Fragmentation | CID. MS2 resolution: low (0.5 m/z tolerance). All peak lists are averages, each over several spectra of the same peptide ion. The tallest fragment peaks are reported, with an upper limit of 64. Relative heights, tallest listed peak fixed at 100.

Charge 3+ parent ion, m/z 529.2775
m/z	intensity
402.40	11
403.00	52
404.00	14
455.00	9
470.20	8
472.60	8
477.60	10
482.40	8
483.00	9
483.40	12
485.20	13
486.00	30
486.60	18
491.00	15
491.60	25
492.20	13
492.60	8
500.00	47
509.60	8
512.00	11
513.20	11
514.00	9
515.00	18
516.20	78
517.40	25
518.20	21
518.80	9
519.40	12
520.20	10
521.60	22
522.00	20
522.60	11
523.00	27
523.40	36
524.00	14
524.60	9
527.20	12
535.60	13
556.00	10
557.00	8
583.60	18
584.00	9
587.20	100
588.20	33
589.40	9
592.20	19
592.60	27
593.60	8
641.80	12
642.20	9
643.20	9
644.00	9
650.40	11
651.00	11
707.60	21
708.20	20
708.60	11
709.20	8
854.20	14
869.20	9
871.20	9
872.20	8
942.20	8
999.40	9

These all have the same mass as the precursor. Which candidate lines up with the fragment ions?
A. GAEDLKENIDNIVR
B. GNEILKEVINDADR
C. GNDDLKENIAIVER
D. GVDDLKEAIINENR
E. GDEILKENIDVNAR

C: GNDDLKENIAIVER.

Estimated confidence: 99%
Assigned peaks: 403.00 [y(3)], 404.00 [y(3) iso1], 500.00 [b(9) 2+], 515.00 [b(5)], 516.20 [y(4)], 523.40 [p-H2O 3+], 535.60 [b(10) 2+], 587.20 [y(5)], 588.20 [y(5) iso1], 592.20 [b(11) 2+], 650.40 [y(11) 2+], 999.40 [b(9)]